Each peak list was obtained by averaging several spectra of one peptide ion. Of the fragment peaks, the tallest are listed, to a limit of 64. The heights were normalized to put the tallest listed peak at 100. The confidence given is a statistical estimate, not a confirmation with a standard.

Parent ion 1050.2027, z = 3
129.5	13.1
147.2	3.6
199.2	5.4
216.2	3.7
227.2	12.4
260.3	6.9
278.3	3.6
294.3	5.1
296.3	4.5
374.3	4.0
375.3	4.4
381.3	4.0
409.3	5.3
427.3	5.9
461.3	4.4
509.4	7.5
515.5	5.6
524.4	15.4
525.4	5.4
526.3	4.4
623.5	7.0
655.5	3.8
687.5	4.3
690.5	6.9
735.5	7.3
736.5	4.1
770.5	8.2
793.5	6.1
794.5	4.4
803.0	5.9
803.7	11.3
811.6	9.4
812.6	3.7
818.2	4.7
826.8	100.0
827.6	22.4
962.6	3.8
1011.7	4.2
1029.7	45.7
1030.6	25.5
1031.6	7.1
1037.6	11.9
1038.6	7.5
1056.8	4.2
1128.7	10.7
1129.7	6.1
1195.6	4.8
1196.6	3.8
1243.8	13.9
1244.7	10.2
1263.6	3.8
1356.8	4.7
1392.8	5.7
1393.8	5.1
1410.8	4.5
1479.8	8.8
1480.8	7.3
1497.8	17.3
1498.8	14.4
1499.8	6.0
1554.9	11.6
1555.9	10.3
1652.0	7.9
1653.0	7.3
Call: SSKPPVSQPEPEFSPPTIDVPELSLDDLK, firm, 98%
Modified residues: none
Molecular formula: C141H222N32O49
Matched intensity: 64%
Bond coverage: 14 of 28
Order taken from the database: S1-Q8, P9-E10, P11-E12, P16-T17, P21-E22, S24-D26, L28-K29
Annotated peaks:
y2+: 260.3
y3+: 375.3
y6+: 690.5
y7+: 803.7
y9+: 1029.7
y9++: 515.5
y10+: 1128.7
y11+: 1243.8
y12+: 1356.8
y14+: 1554.9
y15+: 1652.0
y15++: 826.8
y19++: 1056.8
b8+: 811.6
b10+: 1037.6
b12+: 1263.6
b13+: 1410.8
b14+: 1497.8
b8-H2O+: 793.5
b13-H2O+: 1392.8
b14-H2O+: 1479.8
a7+: 655.5
b8+ M+1: 812.6
y9+ M+1: 1030.6
b10+ M+1: 1038.6
y10+ M+1: 1129.7
y11+ M+1: 1244.7
b14+ M+1: 1498.8
y14+ M+1: 1555.9
y15+ M+1: 1653.0

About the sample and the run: In terms of species, the sample is from Zea mays. The experiment used HCD for fragmentation. The fragment scans are low resolution (about ±0.5 m/z).